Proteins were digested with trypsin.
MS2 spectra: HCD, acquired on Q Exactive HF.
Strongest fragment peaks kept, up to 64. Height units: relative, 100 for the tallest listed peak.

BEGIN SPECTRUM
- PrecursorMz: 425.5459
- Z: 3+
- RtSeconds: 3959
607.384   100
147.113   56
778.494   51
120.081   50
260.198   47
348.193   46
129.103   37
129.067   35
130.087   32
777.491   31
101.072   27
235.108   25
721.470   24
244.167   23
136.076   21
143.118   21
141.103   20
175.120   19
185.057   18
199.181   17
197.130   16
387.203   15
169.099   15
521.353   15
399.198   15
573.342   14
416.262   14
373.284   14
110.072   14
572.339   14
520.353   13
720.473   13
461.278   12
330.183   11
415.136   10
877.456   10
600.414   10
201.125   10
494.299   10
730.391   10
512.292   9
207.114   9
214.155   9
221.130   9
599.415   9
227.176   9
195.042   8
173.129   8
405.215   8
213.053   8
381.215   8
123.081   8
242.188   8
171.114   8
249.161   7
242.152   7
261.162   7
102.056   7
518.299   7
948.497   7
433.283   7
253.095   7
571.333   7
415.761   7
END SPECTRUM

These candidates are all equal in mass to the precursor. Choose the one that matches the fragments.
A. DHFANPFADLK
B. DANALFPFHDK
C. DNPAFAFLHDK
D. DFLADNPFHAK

Option C: DNPAFAFLHDK.

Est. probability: 0.99
Peak annotations:
mz,ion
110.072,immonium H
120.081,immonium F
129.103,y1-H2O+
130.087,y1-NH3+
147.113,y1+
213.053,b2-NH3+
330.183,y5++
387.203,y10+++
399.198,y3+
512.292,y4+
730.391,y6+
877.456,y7+
948.497,y8+